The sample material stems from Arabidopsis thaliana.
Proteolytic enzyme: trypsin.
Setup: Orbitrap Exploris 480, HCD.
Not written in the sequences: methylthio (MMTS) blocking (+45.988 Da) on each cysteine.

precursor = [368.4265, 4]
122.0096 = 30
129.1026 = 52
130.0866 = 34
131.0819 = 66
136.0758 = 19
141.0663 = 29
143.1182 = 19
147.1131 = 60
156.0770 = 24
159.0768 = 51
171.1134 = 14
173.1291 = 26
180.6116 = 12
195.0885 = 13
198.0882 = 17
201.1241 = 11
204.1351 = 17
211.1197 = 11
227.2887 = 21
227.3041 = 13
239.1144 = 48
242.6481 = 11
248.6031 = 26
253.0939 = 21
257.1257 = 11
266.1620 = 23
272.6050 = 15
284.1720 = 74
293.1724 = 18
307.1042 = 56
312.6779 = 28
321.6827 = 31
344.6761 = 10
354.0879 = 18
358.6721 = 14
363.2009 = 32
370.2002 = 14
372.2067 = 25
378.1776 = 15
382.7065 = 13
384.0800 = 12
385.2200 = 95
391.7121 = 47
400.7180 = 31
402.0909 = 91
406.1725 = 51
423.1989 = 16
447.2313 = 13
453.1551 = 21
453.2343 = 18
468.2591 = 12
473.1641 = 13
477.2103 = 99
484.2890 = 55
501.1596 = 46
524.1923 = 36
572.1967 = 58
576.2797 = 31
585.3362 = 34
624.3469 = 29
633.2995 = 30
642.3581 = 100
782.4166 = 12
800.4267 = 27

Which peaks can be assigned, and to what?
y1 +K (147.1131); y2 +H (284.1720); y3 +T (385.2200); y4 +V (484.2890); y4 2+ (242.6481); y5 +T (585.3362); y5 2+ (293.1724); y6 +G (642.3581); y6 2+ (321.6827); y7 2+ +T (372.2067); y8 +G (800.4267); y8 2+ (400.7180); b3 +CDH (402.0909); b4 +V (501.1596); b5 +A (572.1967); y1-H2O (129.1026); y1-NH3 (130.0866); y2-H2O (266.1620); y6-H2O (624.3469); y6-H2O 2+ (312.6779); y7-H2O 2+ (363.2009); y8-H2O (782.4166); y8-H2O 2+ (391.7121); b3-H2O (384.0800); a1 (122.0096); a4 (473.1641); int GT-CO (131.0819); int GT-H2O (141.0663); int VA-CO (143.1182); int GT (159.0768); int VA (171.1134); int TV-CO (173.1291); int TV (201.1241); int TH-CO (211.1197); int TH (239.1144); int DH (253.0939); int DHVA (423.1989)

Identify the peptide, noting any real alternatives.
CDHVAVGTGTVTHK
Match confidence: almost certain, 99%
Also possible: none close

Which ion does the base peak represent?
It is y6 at m/z 642.3581: the last 6 residues (GTVTHK), charge 1+.

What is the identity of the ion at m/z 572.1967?
m/z 572.1967, ion b5, the first 5 residues (CDHVA), charge 1+.